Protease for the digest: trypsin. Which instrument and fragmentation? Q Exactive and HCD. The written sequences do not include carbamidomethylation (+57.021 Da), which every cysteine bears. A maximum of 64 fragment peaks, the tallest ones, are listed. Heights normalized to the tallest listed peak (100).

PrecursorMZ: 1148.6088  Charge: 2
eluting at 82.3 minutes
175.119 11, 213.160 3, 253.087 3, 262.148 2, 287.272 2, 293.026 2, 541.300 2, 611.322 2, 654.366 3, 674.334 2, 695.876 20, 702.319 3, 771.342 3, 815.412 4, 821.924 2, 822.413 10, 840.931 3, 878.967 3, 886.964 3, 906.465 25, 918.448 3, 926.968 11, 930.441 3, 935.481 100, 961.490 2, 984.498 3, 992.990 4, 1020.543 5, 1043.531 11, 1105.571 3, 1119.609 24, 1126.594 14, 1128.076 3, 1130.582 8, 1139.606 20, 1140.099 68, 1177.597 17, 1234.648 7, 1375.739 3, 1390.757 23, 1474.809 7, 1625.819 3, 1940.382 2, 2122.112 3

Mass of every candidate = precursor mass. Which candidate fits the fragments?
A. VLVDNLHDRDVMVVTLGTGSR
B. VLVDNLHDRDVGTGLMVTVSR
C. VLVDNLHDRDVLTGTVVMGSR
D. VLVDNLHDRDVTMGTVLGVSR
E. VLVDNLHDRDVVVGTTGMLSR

Result: E, VLVDNLHDRDVVVGTTGMLSR.

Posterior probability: 99%
Peaks accounted for: 175.119: y1+, 213.160: b2+, 262.148: y2+, 541.300: b5+, 695.876: y13++, 821.924: y15++, 822.413: y8+, 886.964: b17-H2O++, 906.465: b8+, 926.968: y17-NH3++, 935.481: y17++, 961.490: b18++, 984.498: y18-NH3++, 992.990: y18++, 1020.543: y10+, 1119.609: y11+, 1139.606: prec-H2O++, 1140.099: prec-NH3++, 1177.597: b10+, 1234.648: y12+, 1375.739: b12+, 1390.757: y13+, 1474.809: b13+, 1625.819: y15-NH3+, 2122.112: b20+